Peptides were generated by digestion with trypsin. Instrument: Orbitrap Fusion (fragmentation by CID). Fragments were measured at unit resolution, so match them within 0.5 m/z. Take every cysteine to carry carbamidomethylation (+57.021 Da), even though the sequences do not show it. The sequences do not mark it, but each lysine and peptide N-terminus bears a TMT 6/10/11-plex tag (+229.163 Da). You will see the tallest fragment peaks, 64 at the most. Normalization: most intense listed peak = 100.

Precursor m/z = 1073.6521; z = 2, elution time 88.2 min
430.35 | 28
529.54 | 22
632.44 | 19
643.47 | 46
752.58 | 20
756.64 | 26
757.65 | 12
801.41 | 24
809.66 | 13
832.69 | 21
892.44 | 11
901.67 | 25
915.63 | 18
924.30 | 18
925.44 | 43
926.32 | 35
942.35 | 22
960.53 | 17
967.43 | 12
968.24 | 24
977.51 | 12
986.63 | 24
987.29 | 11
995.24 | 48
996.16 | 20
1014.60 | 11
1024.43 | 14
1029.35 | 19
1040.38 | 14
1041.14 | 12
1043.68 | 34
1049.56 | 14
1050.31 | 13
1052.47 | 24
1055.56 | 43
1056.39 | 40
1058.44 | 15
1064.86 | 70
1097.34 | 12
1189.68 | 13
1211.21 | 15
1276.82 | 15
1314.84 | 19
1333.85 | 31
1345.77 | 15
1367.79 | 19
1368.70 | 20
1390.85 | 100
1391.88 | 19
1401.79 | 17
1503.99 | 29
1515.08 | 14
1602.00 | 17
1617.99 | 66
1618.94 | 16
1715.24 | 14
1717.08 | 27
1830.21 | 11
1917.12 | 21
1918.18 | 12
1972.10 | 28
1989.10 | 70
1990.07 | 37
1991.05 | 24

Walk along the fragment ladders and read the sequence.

The precursor has m/z 1073.6521 and charge 2+, which gives a neutral mass of 2145.290 Da.

y ladder, starting at 19.018 for water plus a proton, read from the C-terminus:
y ion 632.44: +613.42 = an open gap
y ion 832.69: +200.25 = a mass that would fit A + E, or L/I + S, or T + V
y ion 1189.68: +356.99 = K(+229.16)
y ion 1276.82: +87.14 = S
y ion 1333.85: +57.03 = G
y ion 1390.85: +57.00 = G
y ion 1503.99: +113.14 = L/I
y ion 1617.99: +114.00 = N
y ion 1717.08: +99.09 = V
y ion 1830.21: +113.13 = L/I
From the end of the y ladder to the whole peptide (MH+): 316.09 = S with the terminal +229.16

Series: b; read from: N-terminus; start: a proton (1.007):
b2 430.35: +429.34 = a mass that would fit A + E, or L/I + S, or T + V, after taking off the terminal +229.16
b3 529.54: +99.19 = V
b4 643.47: +113.93 = N
b5 756.64: +113.17 = L/I
b ion 1314.84: +558.20 = an open gap
b ion 1401.79: +86.95 = S
b ion 1515.08: +113.29 = L/I
b ion 1602.00: +86.92 = S
b ion 1715.24: +113.24 = L/I
b ion 1972.10: +256.86 = a mass that would fit A + W, or C(+57.02) + P, or E + Q, or R + T
Delta (MH+ - H2O - last b): 156.19 = R

Partial sequence: SLVNLGGSKSLSL<gap 256.86>R. Leu and Ile weigh the same, so both are written L.

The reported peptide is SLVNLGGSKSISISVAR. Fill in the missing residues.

Gap 256.86 -> SVA (257.138)
Total: 2145.289 Da calculated, 2145.290 Da from the precursor.

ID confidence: firm
What each peak is:
| m/z | ion |
|---|---|
| 632.44 | y6 |
| 832.69 | y8 +SI |
| 1189.68 | y9 +K |
| 1276.82 | y10 +S |
| 1333.85 | y11 +G |
| 1390.85 | y12 +G |
| 1503.99 | y13 +L |
| 752.58 | y13++ |
| 1617.99 | y14 +N |
| 809.66 | y14++ |
| 1717.08 | y15 +V |
| 1830.21 | y16 +L |
| 915.63 | y16++ |
| 430.35 | b2 +SL |
| 529.54 | b3 +V |
| 643.47 | b4 +N |
| 756.64 | b5 +L |
| 1314.84 | b9 |
| 1401.79 | b10 +S |
| 1515.08 | b11 +I |
| 1602.00 | b12 +S |
| 1715.24 | b13 +I |
| 901.67 | b14++ +S |
| 1972.10 | b16 +VA |
| 986.63 | b16++ |
| 1064.86 | precursor-H2O++ |
| 757.65 | b5 13C |
| 1391.88 | y12 13C |
| 1618.94 | y14 13C |